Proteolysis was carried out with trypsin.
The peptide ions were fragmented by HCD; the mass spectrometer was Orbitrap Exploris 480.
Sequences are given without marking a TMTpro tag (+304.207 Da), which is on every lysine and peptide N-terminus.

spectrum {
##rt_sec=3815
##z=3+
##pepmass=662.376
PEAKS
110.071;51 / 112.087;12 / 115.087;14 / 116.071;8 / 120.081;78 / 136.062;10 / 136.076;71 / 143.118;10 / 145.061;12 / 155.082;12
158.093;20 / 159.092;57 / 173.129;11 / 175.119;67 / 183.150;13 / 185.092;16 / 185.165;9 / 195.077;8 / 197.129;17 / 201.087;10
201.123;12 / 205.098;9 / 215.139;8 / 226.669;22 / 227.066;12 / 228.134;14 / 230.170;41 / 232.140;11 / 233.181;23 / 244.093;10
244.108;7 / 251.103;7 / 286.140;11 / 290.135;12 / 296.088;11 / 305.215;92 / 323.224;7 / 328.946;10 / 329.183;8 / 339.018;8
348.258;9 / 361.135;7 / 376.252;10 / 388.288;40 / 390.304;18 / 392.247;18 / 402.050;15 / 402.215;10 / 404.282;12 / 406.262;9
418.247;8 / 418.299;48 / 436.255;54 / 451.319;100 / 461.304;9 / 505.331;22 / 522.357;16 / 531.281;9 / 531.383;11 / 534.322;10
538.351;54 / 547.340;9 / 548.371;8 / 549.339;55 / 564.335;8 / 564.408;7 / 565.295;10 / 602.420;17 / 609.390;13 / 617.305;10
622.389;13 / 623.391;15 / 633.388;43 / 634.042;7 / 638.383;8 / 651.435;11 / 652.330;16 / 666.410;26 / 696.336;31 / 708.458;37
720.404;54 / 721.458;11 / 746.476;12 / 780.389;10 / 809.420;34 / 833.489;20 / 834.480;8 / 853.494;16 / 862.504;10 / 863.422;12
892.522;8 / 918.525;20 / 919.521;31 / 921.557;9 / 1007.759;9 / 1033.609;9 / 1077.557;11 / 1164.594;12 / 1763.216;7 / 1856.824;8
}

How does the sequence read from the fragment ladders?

A precursor at m/z 662.376 with charge 3+ means a neutral mass of 1984.106 Da.

The y-ion series, read from the C-terminus, with a start of 19.018 (water plus a proton):
y1 451.319: +432.301 = K(+304.21)
y2 538.351: +87.032 = S
y3 651.435: +113.084 = L/I
y4 708.458: +57.023 = G
Last y -> MH+ (whole peptide): 1276.66 = a gap, left open

From a start of one proton (1.007), the b ions read from the N-terminal end:
b1 436.255: +435.248 = M with the terminal +304.21
b2 549.339: +113.084 = L/I
b4 720.404: +171.065 = tentatively G + N, order unknown
b5 833.489: +113.085 = L/I
b7 1077.557: +244.068 = tentatively D + E, order unknown
b8 1164.594: +87.037 = S

Across the two ladders, b 1164.594 to the complement of y 708.458: 113.07 = L/I

That gives ML[171.065 Da]L[244.068 Da]SLGLSK; these steps do not settle the rest. L stands for leucine or isoleucine, which have the same mass.

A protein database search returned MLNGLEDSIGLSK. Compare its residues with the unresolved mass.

The gap of 171.065 is NG, calculated 171.064.
The gap of 244.068 is ED, calculated 244.070.
The whole peptide comes to 1984.116 Da, against 1984.106 measured.

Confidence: 0.99
Fragment annotation: 305.215 -> whole tag, 436.255 -> b1, 451.319 -> y1, 538.351 -> y2, 549.339 -> b2, 651.435 -> y3, 708.458 -> y4, 720.404 -> b4, 833.489 -> b5, 1077.557 -> b7, 1164.594 -> b8